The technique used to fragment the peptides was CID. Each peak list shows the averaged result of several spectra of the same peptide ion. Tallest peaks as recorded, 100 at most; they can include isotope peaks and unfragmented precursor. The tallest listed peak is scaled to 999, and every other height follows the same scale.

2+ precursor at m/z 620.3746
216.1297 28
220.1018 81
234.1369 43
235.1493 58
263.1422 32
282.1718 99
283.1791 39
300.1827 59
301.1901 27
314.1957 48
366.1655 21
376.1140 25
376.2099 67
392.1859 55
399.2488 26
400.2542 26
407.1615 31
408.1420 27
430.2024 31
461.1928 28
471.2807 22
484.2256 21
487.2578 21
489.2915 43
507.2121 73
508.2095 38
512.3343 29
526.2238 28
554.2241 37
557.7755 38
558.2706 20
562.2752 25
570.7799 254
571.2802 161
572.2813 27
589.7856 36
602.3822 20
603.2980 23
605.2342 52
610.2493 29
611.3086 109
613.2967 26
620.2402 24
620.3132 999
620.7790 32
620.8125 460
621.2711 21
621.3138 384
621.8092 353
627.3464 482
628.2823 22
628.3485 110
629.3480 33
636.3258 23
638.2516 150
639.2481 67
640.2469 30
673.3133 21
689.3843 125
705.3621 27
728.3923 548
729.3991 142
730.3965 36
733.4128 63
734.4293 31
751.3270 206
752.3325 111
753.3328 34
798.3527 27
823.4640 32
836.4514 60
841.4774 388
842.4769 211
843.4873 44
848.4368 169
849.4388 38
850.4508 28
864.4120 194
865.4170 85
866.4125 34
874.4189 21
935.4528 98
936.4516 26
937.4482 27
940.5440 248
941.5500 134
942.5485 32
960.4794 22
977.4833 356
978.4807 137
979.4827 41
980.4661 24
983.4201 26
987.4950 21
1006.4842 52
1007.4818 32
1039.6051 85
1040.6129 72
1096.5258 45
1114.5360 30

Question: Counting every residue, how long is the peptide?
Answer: Residue count: 12.

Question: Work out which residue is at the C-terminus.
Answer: Arginine, symbol R.

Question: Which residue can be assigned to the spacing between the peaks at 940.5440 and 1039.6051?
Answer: A difference of 99.0611 is observed; it matches valine (V), residue mass 99.0684.

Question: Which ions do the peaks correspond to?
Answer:
* 627.3464 = y(6)
* 728.3923 = y(7) +T
* 841.4774 = y(8) +L
* 940.5440 = y(9) +V
* 1039.6051 = y(10) +V
* 300.1827 = b(3) +VTV
* 399.2488 = b(4) +V
* 512.3343 = b(5) +L
* 823.4640 = y(8)-H2O
* 282.1718 = b(3)-H2O
* 314.1957 = internal-VLT
* 283.1791 = b(3)-H2O iso1
* 301.1901 = b(3) iso1
* 628.3485 = y(6) iso1
* 629.3480 = y(6) iso2
* 729.3991 = y(7) iso1
* 730.3965 = y(7) iso2
* 842.4769 = y(8) iso1
* 843.4873 = y(8) iso2
* 941.5500 = y(9) iso1
* 942.5485 = y(9) iso2
* 1040.6129 = y(10) iso1

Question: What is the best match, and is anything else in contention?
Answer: VTVVLTPVNAAR
ID confidence: 99%

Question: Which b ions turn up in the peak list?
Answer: b3, b4 and b5.

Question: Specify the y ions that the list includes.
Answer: y6, y7, y8, y9 and y10.